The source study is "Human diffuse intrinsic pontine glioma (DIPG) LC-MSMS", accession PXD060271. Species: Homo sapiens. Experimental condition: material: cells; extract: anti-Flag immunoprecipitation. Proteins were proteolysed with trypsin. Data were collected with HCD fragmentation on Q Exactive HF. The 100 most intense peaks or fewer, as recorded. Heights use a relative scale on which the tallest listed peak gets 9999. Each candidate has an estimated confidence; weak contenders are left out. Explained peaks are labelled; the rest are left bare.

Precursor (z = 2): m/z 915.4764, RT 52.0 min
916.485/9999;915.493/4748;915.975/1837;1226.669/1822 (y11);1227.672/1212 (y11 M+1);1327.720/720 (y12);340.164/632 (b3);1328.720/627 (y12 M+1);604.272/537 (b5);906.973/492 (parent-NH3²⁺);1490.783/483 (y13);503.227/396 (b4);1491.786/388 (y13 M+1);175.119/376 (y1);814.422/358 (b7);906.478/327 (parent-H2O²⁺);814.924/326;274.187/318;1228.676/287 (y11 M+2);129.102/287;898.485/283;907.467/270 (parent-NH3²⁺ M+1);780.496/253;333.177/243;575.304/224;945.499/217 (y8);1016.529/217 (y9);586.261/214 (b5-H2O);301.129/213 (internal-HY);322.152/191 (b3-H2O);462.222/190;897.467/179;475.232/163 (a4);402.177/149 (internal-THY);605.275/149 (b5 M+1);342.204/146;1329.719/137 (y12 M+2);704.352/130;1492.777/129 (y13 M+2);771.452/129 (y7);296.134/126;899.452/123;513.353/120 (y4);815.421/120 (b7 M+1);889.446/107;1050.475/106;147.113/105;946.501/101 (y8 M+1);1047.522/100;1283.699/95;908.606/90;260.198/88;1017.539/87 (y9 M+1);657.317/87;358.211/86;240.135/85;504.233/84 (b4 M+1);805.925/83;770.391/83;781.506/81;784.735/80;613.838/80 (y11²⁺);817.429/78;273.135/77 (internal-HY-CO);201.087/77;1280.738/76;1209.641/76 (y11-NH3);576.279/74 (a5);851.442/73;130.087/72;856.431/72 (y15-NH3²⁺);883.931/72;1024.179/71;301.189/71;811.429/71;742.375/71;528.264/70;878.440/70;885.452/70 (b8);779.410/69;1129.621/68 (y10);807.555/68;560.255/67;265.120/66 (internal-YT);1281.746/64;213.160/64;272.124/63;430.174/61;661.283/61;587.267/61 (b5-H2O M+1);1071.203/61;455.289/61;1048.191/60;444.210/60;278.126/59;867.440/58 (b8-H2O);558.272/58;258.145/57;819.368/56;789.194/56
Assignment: TTHYTPLAC[Propionamide]GSNPLKR
Certainty: 0.90
PTMs: propionamide on C9
Elemental formula: C79H128N24O24S
Theoretical neutral mass: 1828.9254 Da
Error: +7.0 ppm
Protein: H/ACA ribonucleoprotein complex subunit DKC1 (DKC1, O60832)
Protein's organism: Homo sapiens
Observed mass: 1828.938 Da
Stretches of unproven order: T1-H3, G10-N12, P13-K15